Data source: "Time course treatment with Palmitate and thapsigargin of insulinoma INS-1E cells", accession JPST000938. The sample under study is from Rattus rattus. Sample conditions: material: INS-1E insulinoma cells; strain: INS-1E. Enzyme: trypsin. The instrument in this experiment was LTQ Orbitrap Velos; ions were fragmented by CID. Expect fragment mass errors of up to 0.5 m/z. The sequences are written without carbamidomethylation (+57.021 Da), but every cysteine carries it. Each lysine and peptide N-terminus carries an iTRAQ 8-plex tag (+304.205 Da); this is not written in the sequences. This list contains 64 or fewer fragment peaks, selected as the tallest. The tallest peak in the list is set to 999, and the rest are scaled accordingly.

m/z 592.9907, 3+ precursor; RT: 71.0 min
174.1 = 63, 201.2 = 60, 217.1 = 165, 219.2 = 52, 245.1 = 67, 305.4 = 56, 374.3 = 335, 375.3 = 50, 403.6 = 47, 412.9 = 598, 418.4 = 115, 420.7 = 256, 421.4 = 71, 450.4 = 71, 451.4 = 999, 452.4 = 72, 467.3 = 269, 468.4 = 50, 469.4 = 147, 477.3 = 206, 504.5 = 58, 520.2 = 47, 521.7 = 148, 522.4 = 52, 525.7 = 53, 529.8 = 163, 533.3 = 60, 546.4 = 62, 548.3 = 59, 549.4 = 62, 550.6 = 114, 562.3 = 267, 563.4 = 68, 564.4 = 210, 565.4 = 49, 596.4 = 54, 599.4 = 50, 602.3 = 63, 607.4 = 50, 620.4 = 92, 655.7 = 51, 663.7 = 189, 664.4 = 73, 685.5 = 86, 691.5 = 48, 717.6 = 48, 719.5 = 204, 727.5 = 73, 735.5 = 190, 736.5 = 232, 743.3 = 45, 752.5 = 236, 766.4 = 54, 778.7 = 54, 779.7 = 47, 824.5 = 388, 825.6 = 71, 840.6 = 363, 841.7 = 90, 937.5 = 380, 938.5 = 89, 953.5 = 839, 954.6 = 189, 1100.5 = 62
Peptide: MQYLPQGGM[Oxidation]K - more likely than not, 80% / EDCVEIYIK - less likely, 10%
Another sequence also explains some of the peaks.
Measured neutral mass: 1775.950 Da
Fragment matches (best match):
| m/z | ion |
|---|---|
| 451.4 | y1 |
| 420.7 | y5 2+ |
| 607.4 | y8 2+ |
| 564.4 | b2 |
| 727.5 | b3 |
| 533.3 | b6 2+ |
| 663.7 | b9 2+ |
| 546.4 | b2-H2O |
| 469.4 | y6 2+ or b5 2+ |
| 840.6 | y5 or b4 |
| 937.5 | y6 or b5 |
| 452.4 | y1 iso1 |
| 565.4 | b2 iso1 |